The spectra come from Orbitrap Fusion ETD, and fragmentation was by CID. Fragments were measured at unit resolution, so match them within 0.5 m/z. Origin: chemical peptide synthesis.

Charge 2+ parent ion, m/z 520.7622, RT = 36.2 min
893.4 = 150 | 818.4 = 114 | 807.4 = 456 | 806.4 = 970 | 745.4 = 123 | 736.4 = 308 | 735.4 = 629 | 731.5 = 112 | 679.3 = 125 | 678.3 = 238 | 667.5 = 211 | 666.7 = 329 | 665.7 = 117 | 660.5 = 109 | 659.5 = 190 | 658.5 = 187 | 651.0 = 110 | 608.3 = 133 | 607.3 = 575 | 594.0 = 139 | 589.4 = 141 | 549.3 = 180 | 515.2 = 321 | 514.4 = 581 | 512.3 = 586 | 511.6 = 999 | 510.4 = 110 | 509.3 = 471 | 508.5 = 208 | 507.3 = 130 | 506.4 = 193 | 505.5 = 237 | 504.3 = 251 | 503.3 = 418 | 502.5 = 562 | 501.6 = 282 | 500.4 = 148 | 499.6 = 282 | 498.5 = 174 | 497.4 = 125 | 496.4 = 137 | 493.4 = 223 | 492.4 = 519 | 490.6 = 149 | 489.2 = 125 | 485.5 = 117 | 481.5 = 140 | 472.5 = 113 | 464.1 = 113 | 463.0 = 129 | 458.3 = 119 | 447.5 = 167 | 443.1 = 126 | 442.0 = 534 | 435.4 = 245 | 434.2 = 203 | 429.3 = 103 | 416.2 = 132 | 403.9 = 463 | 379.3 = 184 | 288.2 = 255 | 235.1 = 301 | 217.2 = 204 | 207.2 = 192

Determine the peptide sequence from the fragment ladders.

With m/z 520.7622 and charge 2+, the precursor has a neutral mass of 1039.510 Da.

y series from the C-terminal end, starting value H2O + H+ (19.018):
y? 379.3: +360.3 = an open gap
y? 492.4: +113.1 = L/I
y? 607.3: +114.9 = D
y? 678.3: +71.0 = A
y? 735.4: +57.1 = G
y? 806.4: +71.0 = A
y? 893.4: +87.0 = S
End of the y ladder to MH+: 147.1 = F

b series, N-terminal end first, starting from the mass of a proton (1.007):
b2 235.1: +234.1 = perhaps A + Y, or F + S, or H + P, or M(+15.99) + S (order unknown)
b? 434.2: +199.1 = perhaps A + K/Q (order unknown)
b? 549.3: +115.1 = D
b? 818.4: +269.1 = perhaps L/I + R (order unknown)
Step from the last b ion to MH+ less water: 204.1 = perhaps F + G, or G + M(+15.99) (order unknown)

Given the precursor mass, the b ion at 818.4 and the y ion at 379.3 break bonds that are 156.2 apart: R

The steps fix FSAGADLR[gap 204.1], where a mass stands for residues that they leave open. Each L may be isoleucine.

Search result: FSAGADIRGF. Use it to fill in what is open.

204.1: GF, 204.090 by calculation
Its calculated mass is 1039.509 Da, and the precursor gives 1039.510.

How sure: 99%
What each peak is:
| m/z | ion |
|---|---|
| 379.3 | y3 |
| 492.4 | y4 |
| 607.3 | y5 |
| 678.3 | y6 |
| 735.4 | y7 |
| 806.4 | y8 |
| 403.9 | y8++ |
| 893.4 | y9 |
| 447.5 | y9++ |
| 235.1 | b2 |
| 434.2 | b5 |
| 549.3 | b6 |
| 818.4 | b8 |
| 217.2 | b2-H2O |
| 288.2 | b3-H2O |
| 416.2 | b5-H2O |
| 207.2 | a2 |
| 511.6 | p-H2O++ |
| 493.4 | y4 13C |
| 608.3 | y5 13C |
| 679.3 | y6 13C |
| 736.4 | y7 13C |
| 807.4 | y8 13C |